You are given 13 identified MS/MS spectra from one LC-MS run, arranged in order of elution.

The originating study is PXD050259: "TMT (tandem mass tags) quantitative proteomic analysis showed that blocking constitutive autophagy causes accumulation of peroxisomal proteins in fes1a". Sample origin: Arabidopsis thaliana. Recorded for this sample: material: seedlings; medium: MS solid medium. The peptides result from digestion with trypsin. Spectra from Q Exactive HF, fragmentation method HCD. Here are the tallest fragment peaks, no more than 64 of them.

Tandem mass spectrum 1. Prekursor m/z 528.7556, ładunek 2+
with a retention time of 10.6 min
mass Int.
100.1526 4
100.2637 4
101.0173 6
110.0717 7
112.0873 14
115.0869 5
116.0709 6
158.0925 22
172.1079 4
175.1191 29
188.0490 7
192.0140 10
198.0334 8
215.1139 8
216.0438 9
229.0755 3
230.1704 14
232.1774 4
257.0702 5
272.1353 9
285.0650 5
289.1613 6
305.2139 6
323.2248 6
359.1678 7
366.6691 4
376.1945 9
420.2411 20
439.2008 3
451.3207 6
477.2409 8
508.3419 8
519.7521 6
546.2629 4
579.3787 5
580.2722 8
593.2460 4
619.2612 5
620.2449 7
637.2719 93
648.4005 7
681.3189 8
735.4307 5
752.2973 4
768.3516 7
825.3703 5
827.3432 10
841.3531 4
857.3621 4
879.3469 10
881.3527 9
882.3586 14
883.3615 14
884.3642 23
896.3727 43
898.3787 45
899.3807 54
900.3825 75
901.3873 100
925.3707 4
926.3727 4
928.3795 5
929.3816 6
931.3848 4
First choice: [TMTpro]-DC[Carbamidomethyl]TSGGR
Confidence: confident, 99%
Competing matches: none in contention
Fragment ions:
| m/z | ion |
|---|---|
| 175.1191 | y1 |
| 289.1613 | y3 |
| 376.1945 | y4 |
| 477.2409 | y5 |
| 637.2719 | y6 |
| 420.2411 | b1 |
| 580.2722 | b2 |
| 681.3189 | b3 |
| 768.3516 | b4 |
| 825.3703 | b5 |
| 158.0925 | y1-17 |
| 215.1139 | y2-17 |
| 272.1353 | y3-17 |
| 359.1678 | y4-17 |
| 619.2612 | y6-18 |
| 620.2449 | y6-17 |
| 519.7521 | prec-18^2+ |
| 112.0873 | imm. R-17 |
| 305.2139 | cleaved tag |

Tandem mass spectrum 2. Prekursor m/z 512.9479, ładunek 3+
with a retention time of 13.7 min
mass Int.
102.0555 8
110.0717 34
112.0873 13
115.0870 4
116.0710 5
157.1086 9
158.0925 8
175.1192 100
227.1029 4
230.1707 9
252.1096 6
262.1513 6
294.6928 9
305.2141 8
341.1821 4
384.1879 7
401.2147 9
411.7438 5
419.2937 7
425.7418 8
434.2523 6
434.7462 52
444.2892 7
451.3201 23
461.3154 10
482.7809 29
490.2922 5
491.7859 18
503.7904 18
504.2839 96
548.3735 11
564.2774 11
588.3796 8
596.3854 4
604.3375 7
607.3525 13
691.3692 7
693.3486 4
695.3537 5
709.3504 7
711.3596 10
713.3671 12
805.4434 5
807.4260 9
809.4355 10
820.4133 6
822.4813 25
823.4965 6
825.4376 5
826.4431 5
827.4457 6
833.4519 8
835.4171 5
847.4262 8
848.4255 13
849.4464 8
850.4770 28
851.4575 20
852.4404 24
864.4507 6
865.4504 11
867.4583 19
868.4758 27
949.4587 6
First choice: [TMTpro]-GQGGSEEHK[TMTpro]
Confidence: fairly confident, 90%
Competing matches: none in contention
Fragment ions:
| m/z | ion |
|---|---|
| 451.3201 | y1 |
| 588.3796 | y2 |
| 294.6928 | y2^2+ |
| 490.2922 | b2 |
| 604.3375 | b4 |
| 691.3692 | b5 |
| 820.4133 | b6 |
| 949.4587 | b7 |
| 102.0555 | imm. E |
| 110.0717 | imm. H |
| 305.2141 | cleaved tag |

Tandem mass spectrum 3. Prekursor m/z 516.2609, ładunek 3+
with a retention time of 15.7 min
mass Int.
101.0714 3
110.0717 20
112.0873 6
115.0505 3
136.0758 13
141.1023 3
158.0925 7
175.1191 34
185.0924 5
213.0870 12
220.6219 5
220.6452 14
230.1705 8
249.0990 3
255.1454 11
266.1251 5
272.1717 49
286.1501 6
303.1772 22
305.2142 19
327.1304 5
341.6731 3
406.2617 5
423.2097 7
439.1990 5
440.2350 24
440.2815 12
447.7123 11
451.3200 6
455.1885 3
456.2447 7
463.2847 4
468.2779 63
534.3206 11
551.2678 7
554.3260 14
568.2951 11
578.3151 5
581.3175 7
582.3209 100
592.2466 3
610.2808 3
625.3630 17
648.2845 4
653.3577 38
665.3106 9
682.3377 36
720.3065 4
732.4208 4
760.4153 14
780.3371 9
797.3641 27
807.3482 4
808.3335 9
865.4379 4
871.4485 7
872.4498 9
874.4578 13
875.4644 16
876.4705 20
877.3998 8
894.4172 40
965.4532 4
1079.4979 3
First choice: [TMTpro]-YNAPDNQHQR
Confidence: confident, 99%
Competing matches: none in contention
Fragment ions:
| m/z | ion |
|---|---|
| 175.1191 | y1 |
| 303.1772 | y2 |
| 440.2350 | y3 |
| 220.6219 | y3^2+ |
| 568.2951 | y4 |
| 682.3377 | y5 |
| 341.6731 | y5^2+ |
| 797.3641 | y6 |
| 894.4172 | y7 |
| 447.7123 | y7^2+ |
| 965.4532 | y8 |
| 1079.4979 | y9 |
| 468.2779 | b1 |
| 582.3209 | b2 |
| 653.3577 | b3 |
| 865.4379 | b5 |
| 158.0925 | y1-17 |
| 286.1501 | y2-17 |
| 423.2097 | y3-17 |
| 551.2678 | y4-17 |
| 665.3106 | y5-17 |
| 780.3371 | y6-17 |
| 439.1990 | y7-17^2+ |
| 440.2815 | a1 |
| 554.3260 | a2 |
| 625.3630 | a3 |
| 185.0924 | internal PD-28 |
| 213.0870 | internal PD |
| 266.1251 | internal QH |
| 327.1304 | internal PDN |
| 455.1885 | internal PDNQ |
| 592.2466 | internal PDNQH |
| 720.3065 | internal PDNQHQ |
| 101.0714 | imm. Q |
| 110.0717 | imm. H |
| 112.0873 | imm. R-17 |
| 136.0758 | imm. Y |
| 305.2142 | cleaved tag |

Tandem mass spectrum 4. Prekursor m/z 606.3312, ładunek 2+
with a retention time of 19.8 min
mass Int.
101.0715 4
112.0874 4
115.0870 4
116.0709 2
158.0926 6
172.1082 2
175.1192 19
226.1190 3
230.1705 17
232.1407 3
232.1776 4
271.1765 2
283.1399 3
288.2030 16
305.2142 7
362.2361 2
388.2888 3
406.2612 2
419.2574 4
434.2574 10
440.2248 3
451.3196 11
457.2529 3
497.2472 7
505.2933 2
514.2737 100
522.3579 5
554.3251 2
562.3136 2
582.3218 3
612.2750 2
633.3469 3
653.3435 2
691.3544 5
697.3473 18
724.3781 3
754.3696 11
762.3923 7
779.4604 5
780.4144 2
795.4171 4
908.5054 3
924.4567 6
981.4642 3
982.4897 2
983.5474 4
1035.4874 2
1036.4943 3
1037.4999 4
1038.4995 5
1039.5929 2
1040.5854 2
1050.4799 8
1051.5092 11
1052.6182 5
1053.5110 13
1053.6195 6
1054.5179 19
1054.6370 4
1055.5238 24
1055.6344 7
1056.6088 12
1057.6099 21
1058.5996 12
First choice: [TMTpro]-SSSSAAEIR
Confidence: fairly confident, 90%
Competing matches: none in contention
Fragment ions:
| m/z | ion |
|---|---|
| 175.1192 | y1 |
| 288.2030 | y2 |
| 653.3435 | b4 |
| 724.3781 | b5 |
| 795.4171 | b6 |
| 924.4567 | b7 |
| 158.0926 | y1-17 |
| 271.1765 | y2-17 |
| 112.0874 | imm. R-17 |
| 305.2142 | cleaved tag |
Looks chimeric with: [TMTpro]-GGYDGPQGR/2 at m/z 605.81, with y2 232.1407, b2 419.2574, y4 457.2529, y5 514.2737, b3 582.3218, b4 697.3473, b5 754.3696

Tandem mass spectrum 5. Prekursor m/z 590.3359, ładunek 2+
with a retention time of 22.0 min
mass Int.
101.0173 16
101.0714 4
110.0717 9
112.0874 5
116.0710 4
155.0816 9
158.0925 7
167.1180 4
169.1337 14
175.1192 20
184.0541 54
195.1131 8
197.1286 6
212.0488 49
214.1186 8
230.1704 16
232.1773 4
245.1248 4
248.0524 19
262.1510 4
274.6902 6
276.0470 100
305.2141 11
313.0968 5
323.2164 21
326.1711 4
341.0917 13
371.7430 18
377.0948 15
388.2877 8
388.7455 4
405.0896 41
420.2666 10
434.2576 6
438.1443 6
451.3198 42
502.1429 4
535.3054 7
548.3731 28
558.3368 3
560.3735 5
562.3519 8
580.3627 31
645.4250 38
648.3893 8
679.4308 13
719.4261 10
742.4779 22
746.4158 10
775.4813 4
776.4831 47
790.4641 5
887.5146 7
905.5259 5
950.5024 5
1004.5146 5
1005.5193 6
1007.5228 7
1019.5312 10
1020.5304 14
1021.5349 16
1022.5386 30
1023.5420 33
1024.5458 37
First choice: [TMTpro]-ETIAAQSR
Confidence: fairly confident, 90%
Competing matches: none in contention
Fragment ions:
| m/z | ion |
|---|---|
| 175.1192 | y1 |
| 262.1510 | y2 |
| 746.4158 | y7 |
| 434.2576 | b1 |
| 535.3054 | b2 |
| 648.3893 | b3 |
| 719.4261 | b4 |
| 790.4641 | b5 |
| 158.0925 | y1-17 |
| 245.1248 | y2-17 |
| 101.0714 | imm. Q |
| 112.0874 | imm. R-17 |
| 305.2141 | cleaved tag |

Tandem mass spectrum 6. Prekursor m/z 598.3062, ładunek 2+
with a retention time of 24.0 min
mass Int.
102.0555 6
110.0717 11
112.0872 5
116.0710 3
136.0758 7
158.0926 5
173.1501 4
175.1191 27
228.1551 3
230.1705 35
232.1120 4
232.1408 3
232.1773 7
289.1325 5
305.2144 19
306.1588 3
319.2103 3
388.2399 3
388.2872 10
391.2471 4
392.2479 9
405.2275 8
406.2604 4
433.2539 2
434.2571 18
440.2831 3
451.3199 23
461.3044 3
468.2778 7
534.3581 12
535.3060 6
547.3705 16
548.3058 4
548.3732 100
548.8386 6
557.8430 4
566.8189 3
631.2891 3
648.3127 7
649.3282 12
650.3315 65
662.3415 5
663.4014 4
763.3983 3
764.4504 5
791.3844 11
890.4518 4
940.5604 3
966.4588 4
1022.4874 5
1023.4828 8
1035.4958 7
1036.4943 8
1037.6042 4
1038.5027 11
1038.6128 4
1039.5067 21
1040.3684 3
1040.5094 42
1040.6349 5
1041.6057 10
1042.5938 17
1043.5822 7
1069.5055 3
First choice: [TMTpro]-GGENEVMR
Confidence: fairly confident, 90%
Competing matches: none in contention
Fragment ions:
| m/z | ion |
|---|---|
| 175.1191 | y1 |
| 306.1588 | y2 |
| 405.2275 | y3 |
| 648.3127 | y5 |
| 662.3415 | b4 |
| 791.3844 | b5 |
| 890.4518 | b6 |
| 158.0926 | y1-17 |
| 289.1325 | y2-17 |
| 631.2891 | y5-17 |
| 102.0555 | imm. E |
| 112.0872 | imm. R-17 |
| 305.2144 | cleaved tag |

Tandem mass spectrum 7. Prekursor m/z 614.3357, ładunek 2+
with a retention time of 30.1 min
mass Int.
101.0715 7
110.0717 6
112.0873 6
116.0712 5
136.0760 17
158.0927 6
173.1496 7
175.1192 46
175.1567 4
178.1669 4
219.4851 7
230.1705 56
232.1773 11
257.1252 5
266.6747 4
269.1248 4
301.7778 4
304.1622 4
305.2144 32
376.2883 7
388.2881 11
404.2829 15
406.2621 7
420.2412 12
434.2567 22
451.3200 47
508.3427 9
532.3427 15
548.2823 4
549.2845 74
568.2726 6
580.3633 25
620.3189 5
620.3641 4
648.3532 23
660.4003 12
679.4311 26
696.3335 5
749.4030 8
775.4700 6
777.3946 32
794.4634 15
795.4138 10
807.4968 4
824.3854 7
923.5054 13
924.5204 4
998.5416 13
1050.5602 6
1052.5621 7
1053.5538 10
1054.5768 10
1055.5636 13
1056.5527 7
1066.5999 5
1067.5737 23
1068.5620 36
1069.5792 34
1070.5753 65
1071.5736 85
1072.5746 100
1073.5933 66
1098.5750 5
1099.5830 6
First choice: [TMTpro]-VQQYTER
Confidence: fairly confident, 90%
Competing matches: none in contention
Fragment ions:
| m/z | ion |
|---|---|
| 175.1192 | y1 |
| 304.1622 | y2 |
| 568.2726 | y4 |
| 696.3335 | y5 |
| 824.3854 | y6 |
| 404.2829 | b1 |
| 532.3427 | b2 |
| 660.4003 | b3 |
| 924.5204 | b5 |
| 1053.5538 | b6 |
| 158.0927 | y1-17 |
| 376.2883 | a1 |
| 101.0715 | imm. Q |
| 112.0873 | imm. R-17 |
| 136.0760 | imm. Y |
| 305.2144 | cleaved tag |

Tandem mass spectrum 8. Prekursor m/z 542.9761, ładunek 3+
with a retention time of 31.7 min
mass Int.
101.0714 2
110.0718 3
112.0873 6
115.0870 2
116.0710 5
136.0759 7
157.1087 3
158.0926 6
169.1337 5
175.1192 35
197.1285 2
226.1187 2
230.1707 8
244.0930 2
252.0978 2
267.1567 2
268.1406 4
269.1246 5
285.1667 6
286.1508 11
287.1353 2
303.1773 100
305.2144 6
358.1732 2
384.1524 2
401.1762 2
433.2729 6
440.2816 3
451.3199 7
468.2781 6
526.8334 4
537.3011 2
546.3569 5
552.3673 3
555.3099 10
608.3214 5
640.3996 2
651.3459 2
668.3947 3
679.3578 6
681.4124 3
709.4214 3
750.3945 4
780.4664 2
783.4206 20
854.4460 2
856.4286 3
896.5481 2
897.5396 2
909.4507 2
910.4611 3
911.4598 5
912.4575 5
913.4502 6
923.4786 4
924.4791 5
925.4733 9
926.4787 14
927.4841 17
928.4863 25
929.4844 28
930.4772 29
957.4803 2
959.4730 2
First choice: [TMTpro]-SSEAAPVETK[TMTpro]
Confidence: fairly confident, 90%
Competing matches: none in contention
Fragment ions:
| m/z | ion |
|---|---|
| 451.3199 | y1 |
| 552.3673 | y2 |
| 681.4124 | y3 |
| 608.3214 | b3 |
| 679.3578 | b4 |
| 750.3945 | b5 |
| 537.3011 | prec-17^3+ |
| 305.2144 | cleaved tag |

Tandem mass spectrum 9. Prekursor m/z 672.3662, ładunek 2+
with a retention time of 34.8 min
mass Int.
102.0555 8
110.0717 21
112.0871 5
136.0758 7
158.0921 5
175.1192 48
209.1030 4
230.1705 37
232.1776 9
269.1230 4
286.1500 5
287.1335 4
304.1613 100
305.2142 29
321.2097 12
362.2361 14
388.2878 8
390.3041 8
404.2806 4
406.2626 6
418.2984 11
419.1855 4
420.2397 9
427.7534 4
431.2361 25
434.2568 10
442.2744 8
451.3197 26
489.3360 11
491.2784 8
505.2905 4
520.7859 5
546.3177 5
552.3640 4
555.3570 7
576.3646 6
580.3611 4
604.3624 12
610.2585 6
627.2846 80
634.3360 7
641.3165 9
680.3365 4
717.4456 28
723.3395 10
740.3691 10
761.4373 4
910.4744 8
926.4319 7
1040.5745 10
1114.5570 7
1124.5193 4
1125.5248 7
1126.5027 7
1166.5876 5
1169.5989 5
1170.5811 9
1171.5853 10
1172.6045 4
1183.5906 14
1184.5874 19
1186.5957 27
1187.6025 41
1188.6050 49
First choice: [TMTpro]-LALDHADER
Confidence: fairly confident, 90%
Competing matches: [TMTpro]-LADLHADER [doubtful, 5%]
Fragment ions (first sequence):
| m/z | ion |
|---|---|
| 175.1192 | y1 |
| 304.1613 | y2 |
| 419.1855 | y3 |
| 627.2846 | y5 |
| 926.4319 | y8 |
| 418.2984 | b1 |
| 489.3360 | b2 |
| 717.4456 | b4 |
| 427.7534 | b5^2+ |
| 1040.5745 | b7 |
| 520.7859 | b7^2+ |
| 1169.5989 | b8 |
| 158.0921 | y1-17 |
| 286.1500 | y2-18 |
| 287.1335 | y2-17 |
| 610.2585 | y5-17 |
| 390.3041 | a1 |
| 209.1030 | internal HA |
| 102.0555 | imm. E |
| 110.0717 | imm. H |
| 112.0871 | imm. R-17 |
| 305.2142 | cleaved tag |

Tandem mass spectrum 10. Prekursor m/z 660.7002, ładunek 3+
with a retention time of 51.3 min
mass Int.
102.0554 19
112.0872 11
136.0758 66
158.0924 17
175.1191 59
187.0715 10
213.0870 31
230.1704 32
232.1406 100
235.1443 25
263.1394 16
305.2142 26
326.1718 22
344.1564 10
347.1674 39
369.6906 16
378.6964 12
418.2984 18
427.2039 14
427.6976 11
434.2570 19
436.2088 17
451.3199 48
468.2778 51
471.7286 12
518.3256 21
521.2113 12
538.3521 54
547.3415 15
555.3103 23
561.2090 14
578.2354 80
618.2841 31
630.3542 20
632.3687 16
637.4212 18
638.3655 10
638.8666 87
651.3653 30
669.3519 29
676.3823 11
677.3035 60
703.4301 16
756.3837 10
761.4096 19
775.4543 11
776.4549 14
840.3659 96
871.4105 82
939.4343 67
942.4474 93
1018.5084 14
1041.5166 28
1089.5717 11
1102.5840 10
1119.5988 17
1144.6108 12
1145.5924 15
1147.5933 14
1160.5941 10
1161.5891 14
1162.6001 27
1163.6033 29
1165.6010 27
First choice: [TMTpro]-GGVGGEQEPDLVSK[TMTpro]
Confidence: fairly confident, 90%
Competing matches: none in contention
Fragment ions:
| m/z | ion |
|---|---|
| 451.3199 | y1 |
| 538.3521 | y2 |
| 637.4212 | y3 |
| 518.3256 | b3 |
| 632.3687 | b5 |
| 761.4096 | b6 |
| 1018.5084 | b8 |
| 102.0554 | imm. E |
| 305.2142 | cleaved tag |
Looks chimeric with: [TMTpro]-YSNSDAVVYVGC[Carbamidomethyl]GER/3 at m/z 660.65, with y1 175.1191, y4 521.2113, b2 555.3103, y5 578.2354, b3 669.3519, y6 677.3035, b4 756.3837, y7 840.3659, b5 871.4105, y8 939.4343, b6 942.4474, b7 1041.5166

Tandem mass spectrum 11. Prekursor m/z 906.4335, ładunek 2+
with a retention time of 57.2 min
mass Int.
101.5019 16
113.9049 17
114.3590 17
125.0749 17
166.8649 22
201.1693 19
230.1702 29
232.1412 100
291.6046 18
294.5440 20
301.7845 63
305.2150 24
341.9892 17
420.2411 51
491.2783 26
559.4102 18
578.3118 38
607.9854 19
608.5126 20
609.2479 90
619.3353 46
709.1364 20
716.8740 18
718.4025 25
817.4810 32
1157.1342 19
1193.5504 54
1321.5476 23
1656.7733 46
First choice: [TMTpro]-AGADVVSPSDMMDGR
Confidence: fairly confident, 90%
Competing matches: none in contention
Fragment ions:
| m/z | ion |
|---|---|
| 232.1412 | y2 |
| 609.2479 | y5 |
| 1193.5504 | y11 |
| 619.3353 | b4 |
| 718.4025 | b5 |
| 817.4810 | b6 |
| 305.2150 | cleaved tag |

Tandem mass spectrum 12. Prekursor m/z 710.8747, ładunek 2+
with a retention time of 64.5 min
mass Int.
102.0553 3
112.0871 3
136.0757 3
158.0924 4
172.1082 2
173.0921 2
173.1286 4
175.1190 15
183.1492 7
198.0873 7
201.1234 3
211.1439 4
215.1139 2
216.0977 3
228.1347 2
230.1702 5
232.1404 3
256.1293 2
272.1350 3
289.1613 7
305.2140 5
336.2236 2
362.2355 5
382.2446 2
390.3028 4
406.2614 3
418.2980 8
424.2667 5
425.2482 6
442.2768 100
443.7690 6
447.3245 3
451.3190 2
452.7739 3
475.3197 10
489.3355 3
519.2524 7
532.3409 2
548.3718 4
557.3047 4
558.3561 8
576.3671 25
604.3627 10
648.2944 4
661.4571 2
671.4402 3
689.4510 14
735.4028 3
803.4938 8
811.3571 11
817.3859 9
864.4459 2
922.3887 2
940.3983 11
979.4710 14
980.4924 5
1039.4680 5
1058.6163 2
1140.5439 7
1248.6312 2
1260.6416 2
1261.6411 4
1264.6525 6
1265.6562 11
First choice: [TMTpro]-LADMEDPIGR
Confidence: confident, 99%
Competing matches: none in contention
Fragment ions:
| m/z | ion |
|---|---|
| 175.1190 | y1 |
| 232.1404 | y2 |
| 442.2768 | y4 |
| 557.3047 | y5 |
| 817.3859 | y7 |
| 418.2980 | b1 |
| 489.3355 | b2 |
| 604.3627 | b3 |
| 735.4028 | b4 |
| 864.4459 | b5 |
| 979.4710 | b6 |
| 158.0924 | y1-17 |
| 215.1139 | y2-17 |
| 424.2667 | y4-18 |
| 425.2482 | y4-17 |
| 390.3028 | a1 |
| 576.3671 | a3 |
| 183.1492 | internal PI-28 |
| 211.1439 | internal PI |
| 102.0553 | imm. E |
| 112.0871 | imm. R-17 |
| 305.2140 | cleaved tag |

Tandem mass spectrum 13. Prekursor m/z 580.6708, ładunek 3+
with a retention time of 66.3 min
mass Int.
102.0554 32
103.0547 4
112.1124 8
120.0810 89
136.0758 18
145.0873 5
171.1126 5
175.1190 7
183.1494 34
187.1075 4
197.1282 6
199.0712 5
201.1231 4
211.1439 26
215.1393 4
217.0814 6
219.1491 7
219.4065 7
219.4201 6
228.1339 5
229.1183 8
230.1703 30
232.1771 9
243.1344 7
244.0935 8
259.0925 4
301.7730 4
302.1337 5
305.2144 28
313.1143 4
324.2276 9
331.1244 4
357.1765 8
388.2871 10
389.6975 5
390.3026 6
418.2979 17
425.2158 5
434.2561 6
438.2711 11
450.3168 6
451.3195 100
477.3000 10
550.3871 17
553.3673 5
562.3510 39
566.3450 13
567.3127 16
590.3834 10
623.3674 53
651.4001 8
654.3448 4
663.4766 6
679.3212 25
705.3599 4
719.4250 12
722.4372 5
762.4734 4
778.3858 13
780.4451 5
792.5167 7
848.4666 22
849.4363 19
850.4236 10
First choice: [TMTpro]-SGDDVAVELVK[TMTpro]
Confidence: confident, 99%
Competing matches: none in contention
Fragment ions:
| m/z | ion |
|---|---|
| 451.3195 | y1 |
| 550.3871 | y2 |
| 663.4766 | y3 |
| 792.5167 | y4 |
| 679.3212 | b4 |
| 778.3858 | b5 |
| 849.4363 | b6 |
| 102.0554 | imm. E |
| 305.2144 | cleaved tag |